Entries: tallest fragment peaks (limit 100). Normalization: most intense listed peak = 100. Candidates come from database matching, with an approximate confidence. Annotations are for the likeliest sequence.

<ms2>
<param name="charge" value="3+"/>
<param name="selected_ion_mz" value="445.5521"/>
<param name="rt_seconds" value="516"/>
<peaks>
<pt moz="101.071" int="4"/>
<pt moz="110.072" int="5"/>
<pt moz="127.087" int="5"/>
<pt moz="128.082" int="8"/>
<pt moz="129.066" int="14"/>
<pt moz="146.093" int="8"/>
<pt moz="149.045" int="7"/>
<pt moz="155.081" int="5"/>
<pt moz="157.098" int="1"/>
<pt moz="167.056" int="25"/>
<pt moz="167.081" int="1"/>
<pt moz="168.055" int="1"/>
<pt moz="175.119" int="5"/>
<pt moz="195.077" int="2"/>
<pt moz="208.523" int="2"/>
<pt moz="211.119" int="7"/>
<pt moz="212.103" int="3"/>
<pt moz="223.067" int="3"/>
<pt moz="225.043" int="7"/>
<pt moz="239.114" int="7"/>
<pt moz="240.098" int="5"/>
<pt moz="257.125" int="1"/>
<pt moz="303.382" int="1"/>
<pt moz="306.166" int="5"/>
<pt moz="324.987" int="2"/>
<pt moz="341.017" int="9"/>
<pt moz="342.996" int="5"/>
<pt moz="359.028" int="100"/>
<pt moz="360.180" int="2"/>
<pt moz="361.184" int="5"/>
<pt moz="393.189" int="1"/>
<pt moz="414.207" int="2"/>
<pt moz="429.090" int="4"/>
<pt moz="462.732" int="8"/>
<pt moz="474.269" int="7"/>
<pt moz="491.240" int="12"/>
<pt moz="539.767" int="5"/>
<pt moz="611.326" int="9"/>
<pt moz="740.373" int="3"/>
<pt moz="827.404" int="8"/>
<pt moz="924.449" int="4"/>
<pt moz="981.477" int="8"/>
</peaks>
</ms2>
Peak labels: 175.12: y1 +R; 361.18: y2 +E[Carbamidomethyl]; 474.27: y3 +I; 611.33: y4 +H; 306.17: y4++; 740.37: y5 +E; 827.40: y6 +S; 414.21: y6++; 924.45: y7 +P; 462.73: y7++; 981.48: y8 +G; 491.24: y8++; 539.77: y9++ +P; 360.18: y9+++; 257.13: b2 +QQ; 239.11: b2-H2O; 240.10: b2-NH3; 393.19: b4-H2O; 101.07: a1; 110.07: immonium H
Putative peptide: QQPGPSEHIE[Carbamidomethyl]R
ID confidence: probable
Chemical formula: C55H87N19O20 | Precursor error: -2.2 ppm | Intensity explained: 33% | Bonds covered: 9 of 10 | Protein: Vasodilator-stimulated phosphoprotein (VASP, P50552) | Position in protein: 144-154

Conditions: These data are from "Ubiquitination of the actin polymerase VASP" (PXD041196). Biological source: Homo sapiens. Digestion enzyme: trypsin. Setup: Q Exactive HF, HCD.